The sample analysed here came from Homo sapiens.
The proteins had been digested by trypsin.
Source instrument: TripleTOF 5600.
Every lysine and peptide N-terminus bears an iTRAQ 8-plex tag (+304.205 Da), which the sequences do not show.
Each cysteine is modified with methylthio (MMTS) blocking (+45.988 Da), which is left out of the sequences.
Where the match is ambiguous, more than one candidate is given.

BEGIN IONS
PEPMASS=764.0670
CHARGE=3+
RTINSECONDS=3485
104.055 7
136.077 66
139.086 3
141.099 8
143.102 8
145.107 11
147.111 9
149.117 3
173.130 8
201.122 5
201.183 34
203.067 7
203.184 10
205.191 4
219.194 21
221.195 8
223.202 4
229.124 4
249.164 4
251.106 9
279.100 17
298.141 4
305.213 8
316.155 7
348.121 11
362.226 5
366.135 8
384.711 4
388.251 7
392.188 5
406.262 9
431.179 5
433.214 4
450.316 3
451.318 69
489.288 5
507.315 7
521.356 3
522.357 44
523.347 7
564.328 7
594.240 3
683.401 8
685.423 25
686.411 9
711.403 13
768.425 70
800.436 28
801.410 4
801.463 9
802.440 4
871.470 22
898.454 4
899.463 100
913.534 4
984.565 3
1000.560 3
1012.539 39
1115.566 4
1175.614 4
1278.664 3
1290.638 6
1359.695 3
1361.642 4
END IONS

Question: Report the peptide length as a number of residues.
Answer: 15 amino acid residues.

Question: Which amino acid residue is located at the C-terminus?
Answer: Lysine (K)

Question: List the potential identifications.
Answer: TTGFGMIYDSLDYAK (very strong)

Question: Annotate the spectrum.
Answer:
104.055	immonium M
136.077	immonium Y
203.067	internal DS
251.106	internal YD-CO
279.100	internal YD
305.213	tag ion
406.262	b1+
431.179	internal DSLD
451.318	y1+
507.315	b2+
522.357	y2+
564.328	b3+
683.401	a4+
685.423	y3+
711.403	b4+
768.425	b5+
800.436	y4+
871.470	a6+
899.463	b6+
913.534	y5+
1000.560	y6+
1012.539	b7+
1175.614	b8+
1278.664	y8+
1290.638	b9+